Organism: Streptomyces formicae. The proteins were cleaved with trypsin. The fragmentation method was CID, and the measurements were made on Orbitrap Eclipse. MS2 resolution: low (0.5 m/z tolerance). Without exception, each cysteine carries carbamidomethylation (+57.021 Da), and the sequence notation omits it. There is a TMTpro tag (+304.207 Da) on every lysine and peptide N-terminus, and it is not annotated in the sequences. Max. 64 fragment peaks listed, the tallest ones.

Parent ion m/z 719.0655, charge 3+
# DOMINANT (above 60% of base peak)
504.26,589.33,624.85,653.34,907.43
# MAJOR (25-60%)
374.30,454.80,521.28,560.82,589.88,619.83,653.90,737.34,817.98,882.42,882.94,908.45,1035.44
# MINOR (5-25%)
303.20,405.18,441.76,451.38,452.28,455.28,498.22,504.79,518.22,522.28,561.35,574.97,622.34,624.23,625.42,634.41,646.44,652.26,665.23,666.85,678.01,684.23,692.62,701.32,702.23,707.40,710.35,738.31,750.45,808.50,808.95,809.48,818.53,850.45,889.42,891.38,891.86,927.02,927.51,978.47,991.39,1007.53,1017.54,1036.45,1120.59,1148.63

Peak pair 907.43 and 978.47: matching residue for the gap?
The separation is 71.04, consistent with alanine (A) at residue mass 71.04.

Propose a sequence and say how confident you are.
GVGQYVVLGAGLDTFAQR
ID confidence: 99%

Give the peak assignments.
y(2)+ (303.20); y(3)+ (374.30); y(4)-NH3+ or b(7)++ (504.26); b(3)+ or y(10)++ (518.22); y(4)+ (521.28); y(4)+ isotope (522.28); y(11)++ (574.97); b(9)++ (589.33); y(5)+ (622.34); y(12)++ (624.23); b(4)+ (646.44); b(11)++ (653.34); y(6)+ (737.34); y(6)+ isotope (738.31); b(14)-H2O++ (808.95); b(5)+ (809.48); b(14)++ (817.98); y(7)+ (850.45); b(15)-H2O++ (882.42); y(8)-H2O+ (889.42); b(15)++ or b(6)-NH3+ (891.38); y(8)+ (907.43); b(16)++ (927.02); y(9)+ (978.47); b(7)+ (1007.53); y(10)-H2O+ (1017.54); y(10)+ (1035.44); y(10)+ isotope (1036.45); b(8)+ (1120.59); y(11)+ (1148.63)

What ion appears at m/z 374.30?
m/z 374.30 represents y(3)+, namely the last 3 residues (AQR), charge 1+.

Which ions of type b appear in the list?
b4, b5, b7, b8, b9, b11, b14 and b16.